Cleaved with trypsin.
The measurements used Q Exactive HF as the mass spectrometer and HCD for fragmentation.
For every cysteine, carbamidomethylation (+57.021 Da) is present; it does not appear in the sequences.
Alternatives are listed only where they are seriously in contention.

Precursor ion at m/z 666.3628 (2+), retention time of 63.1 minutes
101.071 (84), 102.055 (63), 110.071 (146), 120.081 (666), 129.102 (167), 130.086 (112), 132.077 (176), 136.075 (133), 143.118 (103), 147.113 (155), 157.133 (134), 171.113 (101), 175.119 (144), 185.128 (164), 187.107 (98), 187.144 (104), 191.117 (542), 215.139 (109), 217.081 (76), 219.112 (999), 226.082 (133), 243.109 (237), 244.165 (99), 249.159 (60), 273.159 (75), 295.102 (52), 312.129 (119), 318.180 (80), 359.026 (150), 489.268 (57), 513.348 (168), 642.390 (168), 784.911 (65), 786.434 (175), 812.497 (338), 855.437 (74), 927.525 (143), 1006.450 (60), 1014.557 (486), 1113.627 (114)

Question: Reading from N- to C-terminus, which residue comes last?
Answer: Lysine, i.e. K.

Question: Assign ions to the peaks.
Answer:
147.113 → y1 +K
244.165 → y2 +P
513.348 → y4 +LR
642.390 → y5 +E
812.497 → y7 +GL
927.525 → y8 +D
1014.557 → y9 +S
1113.627 → y10 +V
219.112 → b2 +FA
318.180 → b3 +V
129.102 → y1-H2O
130.086 → y1-NH3
191.117 → a2
143.118 → int(AV-CO)
171.113 → int(AV)
187.107 → int(VS)
102.055 → immonium E
120.081 → immonium F

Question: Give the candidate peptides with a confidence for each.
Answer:
1) FAVSDGLELRPK, fairly high

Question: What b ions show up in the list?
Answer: b2 and b3.

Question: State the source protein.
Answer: Solute carrier family 25 member 32 (SLC25A32, Q9H2D1, Homo sapiens), residues 50 to 61.